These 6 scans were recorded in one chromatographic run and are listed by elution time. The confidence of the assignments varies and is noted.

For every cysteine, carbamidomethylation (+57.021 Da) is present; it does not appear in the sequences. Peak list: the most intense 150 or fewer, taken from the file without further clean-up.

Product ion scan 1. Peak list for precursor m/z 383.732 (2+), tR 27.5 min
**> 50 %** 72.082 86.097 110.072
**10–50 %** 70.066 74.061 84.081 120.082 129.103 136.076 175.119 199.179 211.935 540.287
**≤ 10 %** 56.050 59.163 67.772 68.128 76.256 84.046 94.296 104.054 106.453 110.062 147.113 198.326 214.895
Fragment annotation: none
Possible sequences: no confident match

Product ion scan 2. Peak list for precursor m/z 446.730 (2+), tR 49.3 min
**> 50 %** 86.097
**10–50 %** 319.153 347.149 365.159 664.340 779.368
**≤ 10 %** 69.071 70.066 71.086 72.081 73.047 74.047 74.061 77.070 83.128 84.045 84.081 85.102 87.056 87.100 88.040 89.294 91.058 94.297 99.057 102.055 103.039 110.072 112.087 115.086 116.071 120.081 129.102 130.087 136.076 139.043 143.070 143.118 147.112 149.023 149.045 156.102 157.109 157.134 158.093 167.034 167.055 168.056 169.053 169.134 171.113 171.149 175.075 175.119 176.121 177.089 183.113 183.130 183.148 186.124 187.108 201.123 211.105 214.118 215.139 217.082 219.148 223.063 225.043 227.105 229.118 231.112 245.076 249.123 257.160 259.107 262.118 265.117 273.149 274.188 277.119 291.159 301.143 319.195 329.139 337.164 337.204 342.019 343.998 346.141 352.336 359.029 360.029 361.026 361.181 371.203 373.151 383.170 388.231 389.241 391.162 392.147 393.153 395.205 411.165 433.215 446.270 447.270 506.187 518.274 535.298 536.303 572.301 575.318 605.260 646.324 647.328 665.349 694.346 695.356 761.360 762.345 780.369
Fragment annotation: 72.081: V immonium, 84.045: E-18 immonium, 86.097: L/I immonium, 87.056: N immonium, 87.100: L/I immonium+i, 88.040: D immonium, 102.055: E immonium, 112.087: R-17 immonium, 120.081: F immonium, 157.109: y1-18, 158.093: y1-17, 175.119: y1, 176.121: y1+i, 186.124: internal NV-28, 201.123: a2, 211.105: b2-18, 214.118: internal NV, 217.082: internal DE-28, 229.118: b2, 245.076: internal DE, 249.123: internal EF-28, 257.160: y2-17, 259.107: internal EF-18, 262.118: internal FN, 274.188: y2, 277.119: internal EF, 361.181: internal FNV, 371.203: y3-17, 373.151: internal EFN-18, 388.231: y3, 389.241: y3+i, 391.162: internal EFN, 392.147: internal DEF, 506.187: internal DEFN, 518.274: y4-17, 535.298: y4, 536.303: y4+i, 646.324: y5-18, 647.328: y5-18+i, 664.340: y5, 665.349: y5+i, 761.360: y6-18, 762.345: y6-17, 779.368: y6, 780.369: y6+i
Possible sequences:
1. IDEFNVR: 95%
PTMs: none; Calculated monoisotopic mass: 891.4450 Da; Intensity explained: 56%; Order taken from the database: none

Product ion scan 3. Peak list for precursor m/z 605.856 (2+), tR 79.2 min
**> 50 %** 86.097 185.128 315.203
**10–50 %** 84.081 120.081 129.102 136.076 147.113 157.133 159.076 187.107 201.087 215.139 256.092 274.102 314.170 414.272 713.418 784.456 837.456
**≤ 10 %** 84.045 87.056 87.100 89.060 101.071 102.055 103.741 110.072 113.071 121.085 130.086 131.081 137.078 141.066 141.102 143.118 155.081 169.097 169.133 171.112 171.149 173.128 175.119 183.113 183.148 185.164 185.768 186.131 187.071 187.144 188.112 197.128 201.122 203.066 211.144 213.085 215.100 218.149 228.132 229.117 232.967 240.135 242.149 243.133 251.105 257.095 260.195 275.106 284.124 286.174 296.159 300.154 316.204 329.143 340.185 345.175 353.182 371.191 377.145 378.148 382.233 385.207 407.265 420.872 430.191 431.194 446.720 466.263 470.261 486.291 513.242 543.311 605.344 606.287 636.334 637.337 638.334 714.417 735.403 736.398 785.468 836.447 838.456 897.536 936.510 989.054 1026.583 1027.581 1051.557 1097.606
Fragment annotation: 84.045: E-18 immonium, 84.081: K-17 immonium, 86.097: L/I immonium, 87.100: L/I immonium+i, 101.071: Q immonium, 102.055: E immonium, 129.102: y1-18, 130.086: y1-17, 147.113: y1, 157.133: a2, 185.128: b2, 186.131: b2+i, 286.174: a3, 296.159: b3-18, 300.154: internal ELG, 314.170: b3, 340.185: internal ELP, 353.182: internal IQE-18, 371.191: internal IQE, 466.263: b5-18, 486.291: y4, 784.456: y7, 785.468: y7+i, 836.447: b8-18, 897.536: y8, 1026.583: y9, 1027.581: y9+i
Possible sequences:
1. IAELGIQELPK: 90%
PTMs: none; Calculated monoisotopic mass: 1209.6969 Da; Intensity explained: 45%; Order taken from the database: I1-A2, G5-Q7, E8-P10

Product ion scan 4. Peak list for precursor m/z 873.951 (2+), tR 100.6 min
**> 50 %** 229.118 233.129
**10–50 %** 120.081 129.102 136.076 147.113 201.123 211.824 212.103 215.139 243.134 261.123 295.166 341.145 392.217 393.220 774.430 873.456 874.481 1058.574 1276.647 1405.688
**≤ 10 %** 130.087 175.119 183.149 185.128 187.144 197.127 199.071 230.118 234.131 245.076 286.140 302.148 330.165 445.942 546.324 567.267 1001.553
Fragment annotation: 129.102: y1-18, 130.087: y1-17, 147.113: y1, 201.123: a2, 229.118: b2, 230.118: b2+i, 286.140: internal GID, 330.165: internal IES, 546.324: y5, 774.430: y7, 1001.553: y10, 1058.574: y11, 1276.647: y13, 1405.688: y14
Possible sequences:
1. VEIESMGGGIDIQGTLK: 99%
PTMs: none; Calculated monoisotopic mass: 1745.8870 Da; Intensity explained: 37%; Order taken from the database: V1-E2, S5-M6, G8-I10, D11-I12, Q13-L16

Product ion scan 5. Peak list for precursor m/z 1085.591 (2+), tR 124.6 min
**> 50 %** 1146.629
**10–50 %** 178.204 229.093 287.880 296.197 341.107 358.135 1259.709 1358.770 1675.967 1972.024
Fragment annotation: 229.093: b2, 296.197: internal PVV, 341.107: b3-17, 358.135: b3, 1146.629: y10, 1259.709: y11, 1358.770: y12
Possible sequences:
1. NNELNNLVLPVVVSEEFLK: 90%
PTMs: none; Calculated monoisotopic mass: 2169.1681 Da; Intensity explained: 78%; Order taken from the database: L4-L7, P10-K19

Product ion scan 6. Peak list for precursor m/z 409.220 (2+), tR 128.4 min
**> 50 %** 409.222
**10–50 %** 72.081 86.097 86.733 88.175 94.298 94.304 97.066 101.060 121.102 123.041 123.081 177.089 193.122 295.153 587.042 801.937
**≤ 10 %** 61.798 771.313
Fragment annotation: 86.097: L/I immonium, 177.089: y2, 409.222: precursor^2
Possible sequences:
1. IFSRHGT: 60%

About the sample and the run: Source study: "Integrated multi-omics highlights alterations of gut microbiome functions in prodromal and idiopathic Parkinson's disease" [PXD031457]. Conditions of this sample: organism: human gut metagenome; material: feces. Digestion: trypsin. The measurements were made on Q Exactive HF.